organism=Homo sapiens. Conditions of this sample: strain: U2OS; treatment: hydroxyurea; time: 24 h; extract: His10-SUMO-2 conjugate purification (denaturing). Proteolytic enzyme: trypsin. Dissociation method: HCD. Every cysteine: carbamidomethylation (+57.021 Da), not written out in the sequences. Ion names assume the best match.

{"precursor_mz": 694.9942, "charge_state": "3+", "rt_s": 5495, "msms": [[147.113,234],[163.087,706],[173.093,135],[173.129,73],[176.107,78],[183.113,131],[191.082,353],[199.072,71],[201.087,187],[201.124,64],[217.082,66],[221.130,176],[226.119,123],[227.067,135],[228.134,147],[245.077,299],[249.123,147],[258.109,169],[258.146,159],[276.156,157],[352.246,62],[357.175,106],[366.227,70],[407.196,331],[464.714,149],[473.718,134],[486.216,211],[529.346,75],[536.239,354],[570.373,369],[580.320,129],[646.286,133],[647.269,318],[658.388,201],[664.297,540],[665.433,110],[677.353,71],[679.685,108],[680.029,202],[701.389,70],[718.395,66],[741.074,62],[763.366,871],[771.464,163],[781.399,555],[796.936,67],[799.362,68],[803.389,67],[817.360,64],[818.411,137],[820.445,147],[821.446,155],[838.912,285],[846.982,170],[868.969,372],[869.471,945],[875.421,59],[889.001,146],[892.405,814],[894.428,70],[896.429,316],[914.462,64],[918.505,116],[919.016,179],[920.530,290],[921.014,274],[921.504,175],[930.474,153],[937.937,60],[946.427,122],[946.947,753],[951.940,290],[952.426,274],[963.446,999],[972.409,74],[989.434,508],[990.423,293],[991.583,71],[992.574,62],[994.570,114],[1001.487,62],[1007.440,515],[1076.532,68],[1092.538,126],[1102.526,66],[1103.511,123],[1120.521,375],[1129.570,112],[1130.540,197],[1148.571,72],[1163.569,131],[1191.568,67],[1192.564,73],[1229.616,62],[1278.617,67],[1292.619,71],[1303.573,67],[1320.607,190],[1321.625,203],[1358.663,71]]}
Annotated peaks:
147.113 → y1
163.087 → a1
173.093 → internal-AE-CO
173.129 → internal-SI-CO
183.113 → internal-SI-H2O
191.082 → b1
199.072 → internal-TD-H2O
201.087 → internal-AE
201.124 → internal-SI
217.082 → internal-TD
228.134 → internal-VQ
258.109 → internal-QE
258.146 → y2-H2O
276.156 → y2
357.175 → internal-EVQ
407.196 → y3
473.718 → y8-NH3²⁺
486.216 → internal-EVQE
536.239 → y4
646.286 → y5-H2O
647.269 → y5-NH3
664.297 → y5
763.366 → y6
781.399 → y13²⁺
838.912 → y14²⁺
892.405 → y7
896.429 → y15²⁺
937.937 → y16-H2O²⁺
946.427 → y8-NH3
946.947 → y16²⁺
963.446 → y8
989.434 → b8-H2O
990.423 → b8-NH3
1007.440 → b8
1076.532 → y9
1092.538 → a9
1102.526 → b9-H2O
1103.511 → b9-NH3
1120.521 → b9
1163.569 → y10
1191.568 → b10
1192.564 → b10 13C
1292.619 → a11
1303.573 → b11-NH3
1320.607 → b11
Top candidate: [+43.0058]-FTDDLRESIAEVQEMEK (0.99)
Modifications: carbamylation on the N-terminus
Chemical formula: C87H139N23O34S
Bond coverage: 14 of 16
Protein: IQ motif and SEC7 domain-containing protein 1 (IQSEC1, Q6DN90)
Location: 853-869
Measured neutral mass: 2081.961 Da